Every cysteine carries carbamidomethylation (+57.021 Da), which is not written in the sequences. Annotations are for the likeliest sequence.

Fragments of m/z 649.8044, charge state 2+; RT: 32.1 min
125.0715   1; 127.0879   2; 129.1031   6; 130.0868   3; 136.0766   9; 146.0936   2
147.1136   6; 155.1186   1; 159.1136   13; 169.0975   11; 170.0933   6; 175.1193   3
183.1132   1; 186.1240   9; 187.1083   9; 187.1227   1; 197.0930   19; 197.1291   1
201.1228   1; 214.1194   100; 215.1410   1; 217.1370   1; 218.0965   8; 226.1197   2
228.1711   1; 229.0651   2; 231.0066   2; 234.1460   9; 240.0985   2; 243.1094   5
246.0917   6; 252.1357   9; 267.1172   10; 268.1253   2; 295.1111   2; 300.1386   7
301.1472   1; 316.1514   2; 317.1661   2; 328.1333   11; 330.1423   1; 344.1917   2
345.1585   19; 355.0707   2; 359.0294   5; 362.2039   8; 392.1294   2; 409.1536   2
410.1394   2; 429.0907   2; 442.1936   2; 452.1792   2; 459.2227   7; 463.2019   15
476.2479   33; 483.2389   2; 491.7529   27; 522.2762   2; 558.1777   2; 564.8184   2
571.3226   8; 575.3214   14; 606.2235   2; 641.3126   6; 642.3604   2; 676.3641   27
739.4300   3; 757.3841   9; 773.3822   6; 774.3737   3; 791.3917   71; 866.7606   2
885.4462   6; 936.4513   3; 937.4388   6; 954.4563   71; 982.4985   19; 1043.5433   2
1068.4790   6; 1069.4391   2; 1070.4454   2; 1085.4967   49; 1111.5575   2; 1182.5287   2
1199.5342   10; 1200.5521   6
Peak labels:
147.1136 → y1
234.1460 → y2
362.2039 → y3
476.2479 → y4
575.3214 → y5
676.3641 → y6
791.3917 → y7
954.4563 → y8
1085.4967 → y9
1199.5342 → y10
214.1194 → b2
345.1585 → b3
129.1031 → y1-H2O
130.0868 → y1-NH3
344.1917 → y3-H2O
459.2227 → y4-NH3
773.3822 → y7-H2O
936.4513 → y8-H2O
1068.4790 → y9-NH3
197.0930 → b2-NH3
328.1333 → b3-NH3
606.2235 → b5-NH3
186.1240 → a2
317.1661 → a3
183.1132 → internal TV-H2O
201.1228 → internal TV
218.0965 → internal NM-CO
243.1094 → internal NQ
246.0917 → internal NM
267.1172 → internal MY-CO
295.1111 → internal MY
316.1514 → internal DTV
330.1423 → internal NQS
409.1536 → internal NMY
410.1394 → internal MYD
136.0766 → immonium Y
Proposed sequence: VNMYDTVNQSK (99%)
Formula: C54H87N15O20S; Monoisotopic mass: 1297.5973 Da; Mass error: -2.3 ppm; Share of listed intensity explained: 71%; Bond coverage: 10 of 10; Source protein: Homeodomain-interacting protein kinase 2 (HIPK2, Q9H2X6); Residues: 555-565; Organism: Homo sapiens; Residues the ladder does not order: none

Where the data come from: Sample source (organism): Homo sapiens. The enzyme used for digestion was trypsin. Fragmentation = HCD.